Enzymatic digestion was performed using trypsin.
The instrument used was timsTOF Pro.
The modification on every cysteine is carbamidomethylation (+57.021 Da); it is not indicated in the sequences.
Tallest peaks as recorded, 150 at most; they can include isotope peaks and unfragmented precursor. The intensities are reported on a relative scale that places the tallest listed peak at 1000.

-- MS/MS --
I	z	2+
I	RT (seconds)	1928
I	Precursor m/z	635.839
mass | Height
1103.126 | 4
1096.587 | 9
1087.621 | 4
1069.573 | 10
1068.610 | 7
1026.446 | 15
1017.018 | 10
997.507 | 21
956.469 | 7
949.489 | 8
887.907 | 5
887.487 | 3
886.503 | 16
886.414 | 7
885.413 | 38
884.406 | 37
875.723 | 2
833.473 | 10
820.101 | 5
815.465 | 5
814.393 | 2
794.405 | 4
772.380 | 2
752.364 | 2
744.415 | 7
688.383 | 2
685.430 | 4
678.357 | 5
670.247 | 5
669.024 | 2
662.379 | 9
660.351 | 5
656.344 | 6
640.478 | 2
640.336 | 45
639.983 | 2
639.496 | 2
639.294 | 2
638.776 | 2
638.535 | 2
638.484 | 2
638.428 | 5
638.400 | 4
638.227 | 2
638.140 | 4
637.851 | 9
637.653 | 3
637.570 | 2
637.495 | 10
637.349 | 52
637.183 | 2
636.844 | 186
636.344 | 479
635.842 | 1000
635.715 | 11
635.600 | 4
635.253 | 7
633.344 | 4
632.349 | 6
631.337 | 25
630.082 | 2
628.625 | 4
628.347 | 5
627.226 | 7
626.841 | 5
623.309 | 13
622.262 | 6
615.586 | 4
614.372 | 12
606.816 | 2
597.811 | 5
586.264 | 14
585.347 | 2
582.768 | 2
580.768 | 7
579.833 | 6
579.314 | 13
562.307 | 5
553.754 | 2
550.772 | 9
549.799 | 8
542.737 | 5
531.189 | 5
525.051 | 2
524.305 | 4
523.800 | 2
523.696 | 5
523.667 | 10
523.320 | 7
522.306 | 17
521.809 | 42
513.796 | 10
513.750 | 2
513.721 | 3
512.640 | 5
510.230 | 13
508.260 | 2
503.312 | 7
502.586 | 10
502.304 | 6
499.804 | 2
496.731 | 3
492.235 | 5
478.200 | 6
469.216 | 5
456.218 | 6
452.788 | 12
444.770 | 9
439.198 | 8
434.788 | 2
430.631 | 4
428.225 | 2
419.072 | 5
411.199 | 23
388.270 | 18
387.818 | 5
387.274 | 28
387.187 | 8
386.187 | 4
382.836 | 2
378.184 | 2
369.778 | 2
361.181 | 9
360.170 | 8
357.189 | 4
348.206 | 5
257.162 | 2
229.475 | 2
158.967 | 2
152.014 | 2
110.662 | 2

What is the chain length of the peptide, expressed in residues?
11 residues.

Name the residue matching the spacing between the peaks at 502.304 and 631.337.
Subtraction gives 129.033, which matches the residue mass of glutamate (E) (129.043).

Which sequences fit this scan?
1. (ac)-ADRAALEDLVR | 99%

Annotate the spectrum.
257.162 [y2-NH3], 357.189 [a3], 387.274 [y3], 428.225 [a4], 439.198 [b4-NH3], 456.218 [b4], 502.304 [y4], 510.230 [b5-NH3], 521.809 [y9++], 522.306 [y9++ iso1], 579.314 [y10++], 623.309 [b6-NH3], 626.841 [precursor-H2O++], 631.337 [y5], 635.842 [precursor++], 636.344 [precursor++ iso1], 636.844 [precursor++ iso2], 637.349 [precursor++ iso3], 640.336 [b6], 744.415 [y6], 752.364 [b7-NH3], 815.465 [y7], 884.406 [b8], 885.413 [b8 iso1], 886.414 [b8 iso2], 886.503 [y8], 997.507 [b9]

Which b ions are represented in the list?
b4, b6, b8 and b9.